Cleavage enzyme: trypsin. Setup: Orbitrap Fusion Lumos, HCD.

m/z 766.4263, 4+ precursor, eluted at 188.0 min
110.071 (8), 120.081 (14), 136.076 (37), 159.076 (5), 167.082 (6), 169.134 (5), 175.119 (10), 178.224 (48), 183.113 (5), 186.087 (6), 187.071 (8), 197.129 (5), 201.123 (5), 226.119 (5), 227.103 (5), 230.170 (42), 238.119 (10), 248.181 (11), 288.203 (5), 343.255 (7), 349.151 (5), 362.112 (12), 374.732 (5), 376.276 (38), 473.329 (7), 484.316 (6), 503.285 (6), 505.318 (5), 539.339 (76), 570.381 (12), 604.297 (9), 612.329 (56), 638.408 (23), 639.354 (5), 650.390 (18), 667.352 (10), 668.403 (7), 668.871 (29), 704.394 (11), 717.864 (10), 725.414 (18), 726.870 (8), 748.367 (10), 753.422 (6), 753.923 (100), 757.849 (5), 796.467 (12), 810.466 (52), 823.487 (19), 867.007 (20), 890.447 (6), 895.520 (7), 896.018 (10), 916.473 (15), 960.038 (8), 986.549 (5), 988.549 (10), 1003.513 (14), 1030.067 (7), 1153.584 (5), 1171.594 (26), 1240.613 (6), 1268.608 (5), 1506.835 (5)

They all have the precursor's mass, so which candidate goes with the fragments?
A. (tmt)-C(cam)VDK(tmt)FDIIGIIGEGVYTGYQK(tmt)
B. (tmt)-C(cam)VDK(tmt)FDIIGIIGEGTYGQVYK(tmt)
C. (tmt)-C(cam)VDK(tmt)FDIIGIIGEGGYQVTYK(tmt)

B ((tmt)-C(cam)VDK(tmt)FDIIGIIGEGTYGQVYK(tmt)).

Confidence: 99%
Annotated peaks: 120.081 -> imm(F) | 136.076 -> imm(Y) | 159.076 -> int(GT) | 186.087 -> int(GQ) | 187.071 -> int(GE) | 230.170 -> tag ion | 349.151 -> int(YGQ) | 376.276 -> y1 | 539.339 -> y2 | 604.297 -> b3 | 612.329 -> b6²⁺ | 638.408 -> y3 | 668.871 -> b7²⁺ | 725.414 -> b8²⁺ | 753.923 -> b9²⁺ | 810.466 -> b10²⁺ | 823.487 -> y5 | 867.007 -> b11²⁺ | 895.520 -> b12²⁺ | 896.018 -> b12²⁺+i | 960.038 -> b13²⁺ | 986.549 -> y6 | 988.549 -> b14²⁺ | 1030.067 -> b15-H2O²⁺ | 1506.835 -> b9